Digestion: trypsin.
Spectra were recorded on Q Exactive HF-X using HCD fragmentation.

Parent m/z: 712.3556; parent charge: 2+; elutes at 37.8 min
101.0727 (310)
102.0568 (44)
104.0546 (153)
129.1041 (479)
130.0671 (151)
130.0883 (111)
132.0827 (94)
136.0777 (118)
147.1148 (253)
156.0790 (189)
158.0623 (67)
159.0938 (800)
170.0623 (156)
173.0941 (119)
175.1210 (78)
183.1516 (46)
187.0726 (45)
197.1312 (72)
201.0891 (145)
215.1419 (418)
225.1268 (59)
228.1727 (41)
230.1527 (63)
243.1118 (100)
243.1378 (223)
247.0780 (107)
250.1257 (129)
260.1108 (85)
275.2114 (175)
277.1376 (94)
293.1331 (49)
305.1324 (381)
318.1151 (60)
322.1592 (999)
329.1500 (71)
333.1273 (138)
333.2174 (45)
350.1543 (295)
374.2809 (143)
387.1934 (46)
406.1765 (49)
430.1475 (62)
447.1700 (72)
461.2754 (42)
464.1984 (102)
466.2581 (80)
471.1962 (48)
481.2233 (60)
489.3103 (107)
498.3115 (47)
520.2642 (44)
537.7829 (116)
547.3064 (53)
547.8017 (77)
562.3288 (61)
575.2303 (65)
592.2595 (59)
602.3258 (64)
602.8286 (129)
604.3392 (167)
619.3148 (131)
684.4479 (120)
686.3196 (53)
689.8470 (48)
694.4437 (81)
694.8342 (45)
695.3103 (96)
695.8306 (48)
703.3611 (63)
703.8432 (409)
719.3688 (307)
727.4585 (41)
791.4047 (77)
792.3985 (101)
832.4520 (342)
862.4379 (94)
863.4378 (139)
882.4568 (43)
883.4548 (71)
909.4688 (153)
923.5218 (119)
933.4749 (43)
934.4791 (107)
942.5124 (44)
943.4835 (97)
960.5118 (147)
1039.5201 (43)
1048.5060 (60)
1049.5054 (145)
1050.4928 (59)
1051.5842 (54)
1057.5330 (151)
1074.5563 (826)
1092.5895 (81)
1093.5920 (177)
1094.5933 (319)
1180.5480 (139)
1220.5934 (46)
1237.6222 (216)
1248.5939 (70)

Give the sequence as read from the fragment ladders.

For precursor m/z 712.3556 and charge 2+: neutral mass 1422.697 Da.

With water plus a proton (19.018) as the starting point, the y ladder from the C-terminus reads:
y1 147.1148: +128.0970 = K
y2 275.2114: +128.0966 = K
y3 374.2809: +99.0695 = V
y4 489.3103: +115.0294 = D
y5 604.3392: +115.0289 = D
y6 719.3688: +115.0296 = D
y7 832.4520: +113.0832 = L/I
y8 960.5118: +128.0598 = Q
y9 1074.5563: +114.0445 = N
y10 1237.6222: +163.0659 = Y
How far from the last y ion to MH+? 186.08 = W

The b ladder begins at 1.007 (a proton) and is read from the N-terminus:
b2 350.1543: +349.1470 = tentatively W + Y, order unknown
b3 464.1984: +114.0441 = N
b4 592.2595: +128.0611 = Q

The peptide assignment is WYNQLDDDVKK, for which the calculated mass is 1422.678 Da. The steps do not tell L from I, so the letters chosen there are not shown by the ladders.

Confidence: secure
Explained peaks: 147.1148: y1 +K, 275.2114: y2 +K, 374.2809: y3 +V, 489.3103: y4 +D, 604.3392: y5 +D, 719.3688: y6 +D, 832.4520: y7 +L, 960.5118: y8 +Q, 1074.5563: y9 +N, 537.7829: y9²⁺, 1237.6222: y10 +Y, 619.3148: y10²⁺, 350.1543: b2 +WY, 464.1984: b3 +N, 592.2595: b4 +Q, 129.1041: y1-H2O, 130.0883: y1-NH3, 943.4835: y8-NH3, 1057.5330: y9-NH3, 1220.5934: y10-NH3, 447.1700: b3-NH3, 575.2303: b4-NH3, 322.1592: a2, 703.8432: parent-NH3²⁺, 228.1727: int(VK), 243.1118: int(NQ), 406.1765: int(YNQ), 101.0727: imm Q, 136.0777: imm Y, 159.0938: imm W
Another precursor seems to contribute: EIMDAANDTGASVK, 2+, precursor 711.34. Ions: 243.1378: b2, 333.2174: y3, 461.2754: y5, 562.3288: y6, 791.4047: y8, 862.4379: y9, 933.4749: y10, 1048.5060: y11